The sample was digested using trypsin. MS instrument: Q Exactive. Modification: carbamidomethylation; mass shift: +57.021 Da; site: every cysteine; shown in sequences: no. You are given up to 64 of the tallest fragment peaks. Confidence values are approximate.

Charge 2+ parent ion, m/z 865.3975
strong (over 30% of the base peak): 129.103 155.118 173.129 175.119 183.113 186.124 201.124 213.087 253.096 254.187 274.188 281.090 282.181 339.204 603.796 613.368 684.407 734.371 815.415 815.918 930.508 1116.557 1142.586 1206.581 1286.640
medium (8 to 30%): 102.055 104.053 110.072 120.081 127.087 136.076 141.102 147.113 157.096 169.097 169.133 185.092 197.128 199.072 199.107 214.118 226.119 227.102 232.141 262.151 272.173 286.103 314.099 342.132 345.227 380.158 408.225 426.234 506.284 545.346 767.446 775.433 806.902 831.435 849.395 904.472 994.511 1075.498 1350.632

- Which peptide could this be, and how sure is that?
  S[Phospho]IVGSPDYM[Oxidation]APEVLR
Match probability: 98%

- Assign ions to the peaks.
  y1 = 175.119, b3-H3PO4 = 282.181, y10-CH4SO = 1142.586, y5 = 613.368, b2-H3PO4 = 183.113, y6 = 684.407, a2 = 253.096, b4-H3PO4 = 339.204, y8-CH4SO = 930.508, y10(2+) = 603.796, y10 = 1206.581, y12-CH4SO = 1286.640, b2 = 281.090, y8 = 994.511, b3 = 380.158, y7-CH4SO = 767.446, b5-H3PO4 = 426.234, y7 = 831.435, imm E = 102.055, imm Y = 136.076, y12 = 1350.632, imm M = 104.053

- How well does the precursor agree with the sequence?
  theoretical_mz=865.3970; error=+0.6 ppm.

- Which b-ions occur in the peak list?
  b2 and b3.